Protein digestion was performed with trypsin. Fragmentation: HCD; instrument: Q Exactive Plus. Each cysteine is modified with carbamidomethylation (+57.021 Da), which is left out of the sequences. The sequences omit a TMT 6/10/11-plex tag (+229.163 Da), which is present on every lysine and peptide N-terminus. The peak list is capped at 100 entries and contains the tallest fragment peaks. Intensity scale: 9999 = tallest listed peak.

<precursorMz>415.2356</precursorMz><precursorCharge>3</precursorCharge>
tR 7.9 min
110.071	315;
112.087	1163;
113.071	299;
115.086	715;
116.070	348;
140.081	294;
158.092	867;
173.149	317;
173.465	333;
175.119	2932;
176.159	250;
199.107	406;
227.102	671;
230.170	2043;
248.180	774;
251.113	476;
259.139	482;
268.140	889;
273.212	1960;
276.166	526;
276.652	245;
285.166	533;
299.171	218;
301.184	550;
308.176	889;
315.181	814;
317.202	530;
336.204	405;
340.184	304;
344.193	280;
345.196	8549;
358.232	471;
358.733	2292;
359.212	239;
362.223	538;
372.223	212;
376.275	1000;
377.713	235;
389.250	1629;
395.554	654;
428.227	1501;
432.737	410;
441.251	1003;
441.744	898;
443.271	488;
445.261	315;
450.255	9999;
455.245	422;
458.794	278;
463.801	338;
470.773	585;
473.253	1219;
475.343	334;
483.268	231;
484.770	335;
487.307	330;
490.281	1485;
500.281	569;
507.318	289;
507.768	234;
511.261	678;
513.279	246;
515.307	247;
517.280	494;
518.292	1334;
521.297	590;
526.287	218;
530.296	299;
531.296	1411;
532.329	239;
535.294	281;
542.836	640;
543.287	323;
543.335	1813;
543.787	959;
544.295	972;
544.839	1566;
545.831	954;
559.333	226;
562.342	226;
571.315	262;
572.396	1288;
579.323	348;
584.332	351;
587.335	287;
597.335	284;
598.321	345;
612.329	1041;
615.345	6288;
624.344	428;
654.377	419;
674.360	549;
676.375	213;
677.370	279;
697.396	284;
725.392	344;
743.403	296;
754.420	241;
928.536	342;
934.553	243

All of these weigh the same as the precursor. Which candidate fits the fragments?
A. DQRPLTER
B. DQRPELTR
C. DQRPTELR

(B)
Counting the matched b and y ions gives 10 for A, 13 for B and 9 for C.

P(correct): 0.99
Peak identities:
- immonium R-NH3, 112.087
- y1-NH3, 158.092
- y1, 175.119
- int PE-CO, 199.107
- int PE, 227.102
- cleaved tag, 230.170
- y2-NH3, 259.139
- y2, 276.166
- int QR, 285.166
- y5-H2O++, 299.171
- y5++, 308.176
- b3++, 315.181
- a1, 317.202
- int PEL, 340.184
- b1, 345.196
- y3-NH3, 372.223
- y6-NH3++, 377.713
- y3, 389.250
- b5++, 428.227
- y7-H2O++, 441.251
- y7-NH3++, 441.744
- a2, 445.261
- y7++, 450.255
- b2-H2O, 455.245
- b2, 473.253
- b6++, 484.770
- y4-H2O, 500.281
- int QRPE, 511.261
- y4, 518.292
- b7-H2O++, 526.287
- b7++, 535.294
- y5-H2O, 597.335
- y5-NH3, 598.321
- b3-NH3, 612.329
- y5, 615.345
- y6-NH3, 754.420